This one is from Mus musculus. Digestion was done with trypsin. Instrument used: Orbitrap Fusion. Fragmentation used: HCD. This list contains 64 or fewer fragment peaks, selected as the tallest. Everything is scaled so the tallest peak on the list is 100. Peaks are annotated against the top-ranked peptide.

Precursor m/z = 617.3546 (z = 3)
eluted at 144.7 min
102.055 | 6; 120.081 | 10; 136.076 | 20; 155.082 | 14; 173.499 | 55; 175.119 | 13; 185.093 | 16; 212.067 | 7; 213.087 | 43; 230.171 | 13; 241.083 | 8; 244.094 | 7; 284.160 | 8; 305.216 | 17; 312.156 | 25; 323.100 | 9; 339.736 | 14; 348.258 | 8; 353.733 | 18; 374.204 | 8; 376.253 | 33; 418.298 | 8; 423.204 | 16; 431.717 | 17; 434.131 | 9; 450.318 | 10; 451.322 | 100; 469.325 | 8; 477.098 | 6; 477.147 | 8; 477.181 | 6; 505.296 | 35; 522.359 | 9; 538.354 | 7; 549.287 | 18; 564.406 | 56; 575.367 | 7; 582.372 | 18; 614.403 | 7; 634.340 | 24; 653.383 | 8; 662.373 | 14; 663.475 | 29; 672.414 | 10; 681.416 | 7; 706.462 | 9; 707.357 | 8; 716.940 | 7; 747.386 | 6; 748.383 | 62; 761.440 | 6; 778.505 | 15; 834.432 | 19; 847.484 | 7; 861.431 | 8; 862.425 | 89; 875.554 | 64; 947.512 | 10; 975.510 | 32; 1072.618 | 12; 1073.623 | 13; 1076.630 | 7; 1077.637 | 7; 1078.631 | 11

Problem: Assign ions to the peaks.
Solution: E immonium (102.055); int. PD-CO (185.093); int. PD (213.087); int. EN (244.094); intact tag (305.216); int. PDV (312.156); a1 (348.258); b1 (376.253); y1 (451.322); b2 (505.296); y2 (564.406); b3 (634.340); y3 (663.475); b4 (748.383); y4 (778.505); a5 (834.432); b5 (862.425); y5 (875.554); a6 (947.512); b6 (975.510)

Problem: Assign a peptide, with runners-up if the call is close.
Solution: [+304.2071]-AEENNLPDVLK[+304.2071] 0.99

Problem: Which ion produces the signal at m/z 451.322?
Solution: The ion y1 gives the peak at m/z 451.322; it corresponds to the last residue (K), charge 1+.

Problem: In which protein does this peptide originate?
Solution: Prolyl 3-hydroxylase OGFOD1 (Ogfod1, Q3U0K8), residues 332 to 342.

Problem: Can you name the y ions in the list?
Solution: y1, y2, y3, y4 and y5.

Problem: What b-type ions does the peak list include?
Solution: b1, b2, b3, b4, b5 and b6.